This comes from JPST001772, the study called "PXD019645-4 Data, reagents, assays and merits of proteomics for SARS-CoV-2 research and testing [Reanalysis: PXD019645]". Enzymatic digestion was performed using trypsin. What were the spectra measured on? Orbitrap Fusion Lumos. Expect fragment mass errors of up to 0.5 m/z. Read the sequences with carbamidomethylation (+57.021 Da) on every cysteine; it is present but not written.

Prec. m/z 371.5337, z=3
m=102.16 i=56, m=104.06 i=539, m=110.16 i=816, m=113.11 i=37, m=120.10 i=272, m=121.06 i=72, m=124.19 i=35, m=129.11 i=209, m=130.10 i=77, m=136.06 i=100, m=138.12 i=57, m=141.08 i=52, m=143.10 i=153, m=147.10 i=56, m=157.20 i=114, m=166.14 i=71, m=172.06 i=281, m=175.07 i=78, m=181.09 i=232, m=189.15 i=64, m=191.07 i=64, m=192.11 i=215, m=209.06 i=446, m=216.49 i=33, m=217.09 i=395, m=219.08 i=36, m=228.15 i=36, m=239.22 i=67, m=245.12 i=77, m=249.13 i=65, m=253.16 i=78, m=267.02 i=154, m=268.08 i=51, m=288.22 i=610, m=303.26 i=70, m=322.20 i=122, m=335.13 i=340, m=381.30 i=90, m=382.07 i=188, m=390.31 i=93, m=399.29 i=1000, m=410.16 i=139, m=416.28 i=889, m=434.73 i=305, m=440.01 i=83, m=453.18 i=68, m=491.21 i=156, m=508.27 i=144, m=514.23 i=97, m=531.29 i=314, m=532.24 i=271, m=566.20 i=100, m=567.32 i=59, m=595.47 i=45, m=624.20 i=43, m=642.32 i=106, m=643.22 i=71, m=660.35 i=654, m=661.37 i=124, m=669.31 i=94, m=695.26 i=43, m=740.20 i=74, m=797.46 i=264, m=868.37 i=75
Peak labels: 147.10: y1 +K; 303.26: y2 +R; 416.28: y3 +L; 531.29: y4 +D; 660.35: y5 +E; 797.46: y6 +H; 399.29: y6^2; 868.37: y7 +A; 434.73: y7^2; 491.21: y8^2 +L; 245.12: b2 +ML; 453.18: b4 +AH; 129.11: y1-H2O; 390.31: y6-H2O^2; 217.09: a2; 288.22: a3; 104.06: imm. M; 110.16: imm. H; 661.37: y5 isotope
Putative peptide: MLAHEDLRK
ID confidence: near certain, 99%
Could also be: none
Modified residues: none
Chemical formula: C47H81N15O14S
Mass error: -1.4 ppm
Bonds covered: 8 of 8
Observed mass: 1111.579 Da